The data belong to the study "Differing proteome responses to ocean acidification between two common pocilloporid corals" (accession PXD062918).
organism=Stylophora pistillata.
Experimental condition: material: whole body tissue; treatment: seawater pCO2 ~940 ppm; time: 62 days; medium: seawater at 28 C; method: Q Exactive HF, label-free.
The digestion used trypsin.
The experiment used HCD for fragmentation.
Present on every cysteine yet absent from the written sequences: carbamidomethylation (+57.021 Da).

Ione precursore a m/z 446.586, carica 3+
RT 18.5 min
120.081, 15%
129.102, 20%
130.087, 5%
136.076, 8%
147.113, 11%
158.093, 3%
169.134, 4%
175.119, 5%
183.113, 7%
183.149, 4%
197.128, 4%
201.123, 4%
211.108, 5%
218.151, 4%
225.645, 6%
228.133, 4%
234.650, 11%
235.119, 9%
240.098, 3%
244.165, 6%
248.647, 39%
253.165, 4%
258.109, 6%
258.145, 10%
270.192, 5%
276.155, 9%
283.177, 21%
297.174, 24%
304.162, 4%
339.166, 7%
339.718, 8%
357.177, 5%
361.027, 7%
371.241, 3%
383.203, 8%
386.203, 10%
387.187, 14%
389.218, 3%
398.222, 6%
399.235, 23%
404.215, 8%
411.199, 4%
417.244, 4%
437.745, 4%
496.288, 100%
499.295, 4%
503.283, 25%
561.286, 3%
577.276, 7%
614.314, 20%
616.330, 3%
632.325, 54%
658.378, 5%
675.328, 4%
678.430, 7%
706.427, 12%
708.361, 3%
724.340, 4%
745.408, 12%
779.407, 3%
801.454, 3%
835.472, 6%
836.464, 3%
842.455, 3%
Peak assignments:
147.113: y1+
276.155: y2+
404.215: y3+
503.283: y4+
632.325: y5+
745.408: y6+
842.455: y7+
270.192: b2+
399.235: b3+
496.288: b4+
248.647: b4++
297.174: b5++
706.427: b6+
835.472: b7+
129.102: y1-H2O+
130.087: y1-NH3+
258.145: y2-H2O+
386.203: y3-H2O+
387.187: y3-NH3+
614.314: y5-H2O+
253.165: b2-NH3+
371.241: a3+
678.430: a6+
228.133: internal VQ
240.098: internal QE-H2O
258.109: internal QE
339.166: internal EVQ-H2O
357.177: internal EVQ
383.203: internal REP
Likeliest peptide: IREPPIEVQEK (99%)
Elemental formula: C59H100N16O19; Protein: Tight junction protein ZO-1 (TJP1, A0A2B4RRX7); Residues: 1149-1159; Taxon: Stylophora pistillata